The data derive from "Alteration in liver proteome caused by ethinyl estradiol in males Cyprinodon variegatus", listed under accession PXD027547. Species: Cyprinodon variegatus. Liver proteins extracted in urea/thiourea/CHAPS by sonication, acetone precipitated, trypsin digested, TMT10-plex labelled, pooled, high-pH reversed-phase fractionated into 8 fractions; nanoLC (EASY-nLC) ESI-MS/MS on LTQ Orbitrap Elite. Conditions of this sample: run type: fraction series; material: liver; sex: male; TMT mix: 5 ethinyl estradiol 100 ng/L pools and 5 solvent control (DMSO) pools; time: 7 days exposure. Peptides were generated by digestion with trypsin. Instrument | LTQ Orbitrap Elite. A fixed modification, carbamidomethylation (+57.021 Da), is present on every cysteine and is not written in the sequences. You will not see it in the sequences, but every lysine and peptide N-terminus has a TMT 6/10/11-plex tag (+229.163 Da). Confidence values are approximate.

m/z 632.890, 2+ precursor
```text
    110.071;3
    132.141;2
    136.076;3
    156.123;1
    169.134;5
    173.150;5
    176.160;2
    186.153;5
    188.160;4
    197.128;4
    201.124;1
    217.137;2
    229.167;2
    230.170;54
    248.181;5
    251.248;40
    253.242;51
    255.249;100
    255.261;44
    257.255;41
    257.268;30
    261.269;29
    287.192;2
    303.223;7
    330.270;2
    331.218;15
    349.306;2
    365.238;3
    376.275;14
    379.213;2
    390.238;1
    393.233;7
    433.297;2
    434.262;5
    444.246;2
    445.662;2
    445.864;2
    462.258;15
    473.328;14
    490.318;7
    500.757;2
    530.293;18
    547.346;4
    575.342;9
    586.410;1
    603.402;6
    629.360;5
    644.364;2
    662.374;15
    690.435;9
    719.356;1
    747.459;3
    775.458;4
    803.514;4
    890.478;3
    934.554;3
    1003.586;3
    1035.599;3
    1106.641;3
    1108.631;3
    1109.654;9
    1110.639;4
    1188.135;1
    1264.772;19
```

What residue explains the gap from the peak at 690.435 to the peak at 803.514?
The interval measures 113.079 and matches leucine or isoleucine (L/I), residue mass 113.084.

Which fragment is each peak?
230.170 (tag ion), 1264.772 (precursor), 462.258 (b2), 331.218 (b1), 662.374 (b4), 376.275 (y1), 575.342 (b3), 690.435 (y4), 303.223 (a1), 490.318 (y2), 603.402 (y3), 434.262 (a2), 775.458 (b5), 547.346 (a3), 803.514 (y5), 934.554 (y6), 747.459 (a5), 444.246 (b2-H2O), 644.364 (b4-H2O)

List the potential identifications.
TMLSLNK [confident]

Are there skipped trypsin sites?
The peptide contains none.

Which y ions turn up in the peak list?
y1, y2, y3, y4, y5 and y6.